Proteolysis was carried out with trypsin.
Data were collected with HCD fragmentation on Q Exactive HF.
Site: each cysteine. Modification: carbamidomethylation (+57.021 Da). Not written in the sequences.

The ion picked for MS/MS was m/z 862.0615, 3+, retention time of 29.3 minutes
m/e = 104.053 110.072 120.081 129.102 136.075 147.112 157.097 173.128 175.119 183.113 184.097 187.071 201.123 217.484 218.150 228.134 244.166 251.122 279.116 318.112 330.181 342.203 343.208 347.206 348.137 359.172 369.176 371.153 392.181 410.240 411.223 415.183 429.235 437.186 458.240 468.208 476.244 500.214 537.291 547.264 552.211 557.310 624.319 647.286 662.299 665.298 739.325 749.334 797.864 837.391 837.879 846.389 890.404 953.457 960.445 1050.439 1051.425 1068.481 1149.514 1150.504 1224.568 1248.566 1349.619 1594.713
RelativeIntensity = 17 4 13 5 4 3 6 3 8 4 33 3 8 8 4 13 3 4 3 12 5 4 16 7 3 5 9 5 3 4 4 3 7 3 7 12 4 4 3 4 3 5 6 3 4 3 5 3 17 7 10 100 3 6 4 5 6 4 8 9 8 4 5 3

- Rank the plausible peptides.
  ADMFSLK[+100.0160]PPGTDGVDNSQSGHPAR - firm

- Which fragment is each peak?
  846.389 y17^2, 797.864 y16^2, 104.053 imm(M), 343.208 y3, 120.081 imm(F), 468.208 int. PPGTD, 318.112 b3, 837.879 y17-17^2, 1224.568 y12, 175.119 y1, 201.123 int. SL, 429.235 int. SLK[+100.0160], 837.391 y17-18^2, 953.457 y9, 157.097 int. GV, 624.319 y6, 129.102 int. GV-28, 371.153 int. PGTD, 411.223 int. SLK[+100.0160]-18, 1068.481 y10, 251.122 int. MF-28, 342.203 int. LK[+100.0160], 110.072 imm(H), 183.113 int. SL-18, 960.445 y18^2, 1248.566 y23-17^2, 173.128 int. SL-28, 749.334 y15^2, 187.071 b2, 552.211 b5, 1594.713 y16, 279.116 int. MF, 537.291 y5, 647.286 b6-18, 665.298 b6

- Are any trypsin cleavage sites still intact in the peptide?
  None were missed.